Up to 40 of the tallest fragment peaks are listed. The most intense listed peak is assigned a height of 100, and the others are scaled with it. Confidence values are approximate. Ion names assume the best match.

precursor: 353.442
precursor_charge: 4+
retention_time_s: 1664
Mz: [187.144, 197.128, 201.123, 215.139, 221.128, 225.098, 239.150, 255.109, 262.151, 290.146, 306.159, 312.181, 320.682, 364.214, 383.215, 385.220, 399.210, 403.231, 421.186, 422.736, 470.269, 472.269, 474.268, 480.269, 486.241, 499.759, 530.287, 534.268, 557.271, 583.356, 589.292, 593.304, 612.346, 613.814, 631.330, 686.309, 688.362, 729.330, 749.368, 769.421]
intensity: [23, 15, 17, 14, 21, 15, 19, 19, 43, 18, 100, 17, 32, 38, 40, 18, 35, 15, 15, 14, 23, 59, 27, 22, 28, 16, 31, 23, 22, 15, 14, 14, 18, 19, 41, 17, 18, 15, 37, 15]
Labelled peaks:
mz,ion
262.151,y2 +SR
399.210,y3 +H
486.241,y4 +S
729.330,y6 +NE
499.759,y8^2+ +RI
557.271,y9^2+ +D
613.814,y10^2+ +L
Top candidate: ALLDRINESHSR
Confidence in the match: 0.99
Other possibilities: nothing close
Modifications: none | Calculated mass: 1409.7375 Da | Explained intensity: 18% | Bonds covered: 7 of 11 | Taxon: Leishmania mexicana | Order not shown by the fragments: A1-L2, R5-I6, N7-E8, S11-R12

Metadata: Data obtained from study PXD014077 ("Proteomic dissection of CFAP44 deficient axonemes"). The sample comes from Leishmania mexicana MHOM/GT/2001/U1103. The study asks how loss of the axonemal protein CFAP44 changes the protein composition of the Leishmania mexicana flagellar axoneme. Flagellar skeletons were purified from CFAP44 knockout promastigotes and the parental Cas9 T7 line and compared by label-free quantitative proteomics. Cleavage enzyme: trypsin. Instrument used: Q Exactive. Fragmentation used: HCD.